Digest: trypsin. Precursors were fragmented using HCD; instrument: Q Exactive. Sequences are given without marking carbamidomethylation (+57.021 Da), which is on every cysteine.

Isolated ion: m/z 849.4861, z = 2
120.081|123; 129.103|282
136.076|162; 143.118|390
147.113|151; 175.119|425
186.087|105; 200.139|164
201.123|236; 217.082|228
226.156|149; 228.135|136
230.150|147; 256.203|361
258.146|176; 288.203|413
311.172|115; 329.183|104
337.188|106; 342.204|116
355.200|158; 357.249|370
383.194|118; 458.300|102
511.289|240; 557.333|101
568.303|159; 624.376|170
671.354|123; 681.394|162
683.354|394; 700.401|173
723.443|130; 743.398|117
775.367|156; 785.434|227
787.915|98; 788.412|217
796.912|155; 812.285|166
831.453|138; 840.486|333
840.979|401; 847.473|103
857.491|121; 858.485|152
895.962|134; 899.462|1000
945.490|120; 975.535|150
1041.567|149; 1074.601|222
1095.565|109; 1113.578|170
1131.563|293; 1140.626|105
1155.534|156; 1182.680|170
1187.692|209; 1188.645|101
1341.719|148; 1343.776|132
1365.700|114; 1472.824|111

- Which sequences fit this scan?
  KPEGVIVQFGGQTPLK - 0.99

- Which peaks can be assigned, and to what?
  [(120.081, "imm(F)"), (129.103, "y1-H2O"), (147.113, "y1"), (226.156, "b2"), (337.188, "b3-H2O"), (355.200, "b3"), (357.249, "y3"), (383.194, "int(PEGV)"), (458.300, "y4"), (511.289, "b5"), (624.376, "b6"), (671.354, "b13 2+"), (700.401, "y7"), (723.443, "b7"), (785.434, "y15 2+"), (840.486, "parent-H2O 2+"), (840.979, "parent-NH3 2+"), (847.473, "y8"), (975.535, "y9"), (1074.601, "y10"), (1187.692, "y11"), (1341.719, "b13"), (1343.776, "y13"), (1472.824, "y14")]

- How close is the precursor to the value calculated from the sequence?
  Theoretical m/z = 849.4829, thus error = +3.8 ppm.

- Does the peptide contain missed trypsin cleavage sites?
  Count: 0.

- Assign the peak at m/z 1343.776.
  m/z 1343.776: y13, the last 13 residues (GVIVQFGGQTPLK), charge 1+.